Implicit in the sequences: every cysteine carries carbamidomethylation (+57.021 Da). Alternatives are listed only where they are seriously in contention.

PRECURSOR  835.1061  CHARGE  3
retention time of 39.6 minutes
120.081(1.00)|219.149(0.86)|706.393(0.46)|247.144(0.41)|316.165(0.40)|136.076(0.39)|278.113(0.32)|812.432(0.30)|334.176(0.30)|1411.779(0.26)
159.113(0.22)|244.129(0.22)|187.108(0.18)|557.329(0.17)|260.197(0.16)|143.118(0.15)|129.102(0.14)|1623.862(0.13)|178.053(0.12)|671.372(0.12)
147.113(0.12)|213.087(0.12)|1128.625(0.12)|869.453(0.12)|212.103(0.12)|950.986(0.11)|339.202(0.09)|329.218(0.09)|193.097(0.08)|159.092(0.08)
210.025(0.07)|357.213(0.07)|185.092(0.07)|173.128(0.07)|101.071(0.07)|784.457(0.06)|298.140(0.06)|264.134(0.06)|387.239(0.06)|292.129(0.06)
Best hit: FVSVGIYNPDPSVTDKINPAELK, almost certain
Mods: none
Chemical formula: C114H179N27O36
Bonds covered: 12 of 22
Neutral mass: 2502.296 Da
Residues the ladder does not order: F1-V2, V4-I6, P9-D10, P11-V13, T14-K16, P19-E21
Annotated peaks:
120.081 → imm(F)
129.102 → y1-18
136.076 → imm(Y)
147.113 → y1
159.113 → int. VS-28
185.092 → int. PS
187.108 → int. VS
212.103 → int. NP
213.087 → int. PD
219.149 → a2
244.129 → int. DK
247.144 → b2
260.197 → y2
278.113 → int. YN
298.140 → int. PAE
316.165 → b3-18
334.176 → b3
357.213 → int. DKI
557.329 → y5
671.372 → y6
706.393 → y13^2
784.457 → y7
812.432 → y15^2
869.453 → y16^2
950.986 → y17^2
1128.625 → y10
1411.779 → y13
1623.862 → y15

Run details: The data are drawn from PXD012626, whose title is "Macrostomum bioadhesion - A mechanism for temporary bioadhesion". Organism of origin: Macrostomum lignano. Protein cleavage by trypsin. Instrument used: Q Exactive. Fragmentation used: HCD.